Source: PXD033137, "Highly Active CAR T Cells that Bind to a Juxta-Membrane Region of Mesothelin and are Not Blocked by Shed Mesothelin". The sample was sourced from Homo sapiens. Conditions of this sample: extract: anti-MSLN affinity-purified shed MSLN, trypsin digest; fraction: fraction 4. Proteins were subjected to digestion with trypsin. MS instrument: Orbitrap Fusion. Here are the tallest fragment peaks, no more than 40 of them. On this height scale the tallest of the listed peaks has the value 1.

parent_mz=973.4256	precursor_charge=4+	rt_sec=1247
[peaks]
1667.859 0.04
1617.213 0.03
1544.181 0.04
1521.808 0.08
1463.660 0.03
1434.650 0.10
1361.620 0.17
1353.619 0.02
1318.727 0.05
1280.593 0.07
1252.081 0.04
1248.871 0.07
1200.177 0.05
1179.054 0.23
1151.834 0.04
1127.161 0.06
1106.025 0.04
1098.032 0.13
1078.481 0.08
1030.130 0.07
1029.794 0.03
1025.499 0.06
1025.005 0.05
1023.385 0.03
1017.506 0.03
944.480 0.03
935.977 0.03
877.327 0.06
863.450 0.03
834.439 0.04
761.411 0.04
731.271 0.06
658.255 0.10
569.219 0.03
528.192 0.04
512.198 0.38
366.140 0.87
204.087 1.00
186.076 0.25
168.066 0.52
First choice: no reliable match